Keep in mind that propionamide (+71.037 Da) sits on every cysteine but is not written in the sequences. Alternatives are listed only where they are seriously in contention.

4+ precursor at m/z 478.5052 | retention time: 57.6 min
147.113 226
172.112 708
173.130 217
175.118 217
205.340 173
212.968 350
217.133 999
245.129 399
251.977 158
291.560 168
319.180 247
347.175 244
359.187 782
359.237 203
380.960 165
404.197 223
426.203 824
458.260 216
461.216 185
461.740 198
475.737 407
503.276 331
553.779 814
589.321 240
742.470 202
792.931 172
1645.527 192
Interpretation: LREEGHEVVGVFTVPDK
Chance of being right: 90%
Modifications: none; Precursor mass error: +1.0 ppm; Matched intensity: 35%; Bonds covered: 6 of 16; Protein: 10-formyltetrahydrofolate dehydrogenase (ALDH1L1, E1BMG9); Protein's organism: Bos taurus; Precursor neutral mass: 1909.992 Da; Order not fixed by the main ion series: L1-E7, V9-G10, V11-T13, P15-D16
Peak labels:
147.113 226 y1
172.112 708 none
173.130 217 none
175.118 217 none
205.340 173 none
212.968 350 none
217.133 999 none
245.129 399 none
251.977 158 none
291.560 168 none
319.180 247 none
347.175 244 none
359.187 782 y3
359.237 203 none
380.960 165 none
404.197 223 none
426.203 824 b7²⁺
458.260 216 y4
461.216 185 none
461.740 198 none
475.737 407 b8²⁺
503.276 331 none
553.779 814 b10²⁺
589.321 240 none
742.470 202 none
792.931 172 none
1645.527 192 none

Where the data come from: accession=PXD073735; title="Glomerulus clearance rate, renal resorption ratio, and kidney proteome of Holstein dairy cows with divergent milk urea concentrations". Sample from Bos taurus. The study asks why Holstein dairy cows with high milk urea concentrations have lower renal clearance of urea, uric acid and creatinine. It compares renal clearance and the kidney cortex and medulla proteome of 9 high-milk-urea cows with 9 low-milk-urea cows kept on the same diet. Sample conditions: strain: German Holstein; material: kidney cortex and medulla; medium: total mixed ration, 15% crude protein. Digestion protease: trypsin. The mass spectrometer used for acquisition was Q Exactive HF.